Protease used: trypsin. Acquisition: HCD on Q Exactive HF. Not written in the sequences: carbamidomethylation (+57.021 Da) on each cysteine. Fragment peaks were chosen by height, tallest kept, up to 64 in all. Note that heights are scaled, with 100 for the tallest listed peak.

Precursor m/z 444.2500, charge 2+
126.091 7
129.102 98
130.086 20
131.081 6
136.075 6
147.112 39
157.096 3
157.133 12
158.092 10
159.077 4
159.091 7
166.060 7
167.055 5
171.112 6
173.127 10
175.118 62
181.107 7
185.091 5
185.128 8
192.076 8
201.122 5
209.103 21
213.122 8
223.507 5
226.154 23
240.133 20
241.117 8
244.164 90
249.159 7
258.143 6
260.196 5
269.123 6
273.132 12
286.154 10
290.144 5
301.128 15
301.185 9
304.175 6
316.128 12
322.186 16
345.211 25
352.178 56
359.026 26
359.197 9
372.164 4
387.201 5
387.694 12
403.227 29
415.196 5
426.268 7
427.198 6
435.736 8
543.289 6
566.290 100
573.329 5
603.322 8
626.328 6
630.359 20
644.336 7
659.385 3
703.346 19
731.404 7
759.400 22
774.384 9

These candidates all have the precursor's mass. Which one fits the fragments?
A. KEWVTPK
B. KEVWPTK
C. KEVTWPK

The peptide is KEWVTPK (A). Per candidate, the matched b and y ions number 8 for A, 6 for B and 6 for C.

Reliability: 99%
Fragment ions:
mz,ion
129.102,y1-H2O+
130.086,y1-NH3+
147.112,y1+
159.091,imm(W)
226.154,y2-H2O+
240.133,b2-H2O+
241.117,b2-NH3+
244.164,y2+
258.143,b2+
345.211,y3+
387.201,int. WVT
415.196,int. EWV
426.268,y4-H2O+
427.198,b3-NH3+
435.736,parent-NH3++
543.289,b4+
626.328,b5-H2O+
630.359,y5+
644.336,b5+
759.400,y6+
Likely co-fragmented peptide: LAHYIDR (2+, m/z 444.24): y1+ 175.118, b2+ 185.128, y2+ 290.144, b3+ 322.186, y3+ 403.227, y4+ 566.290, y5+ 703.346, y6+ 774.384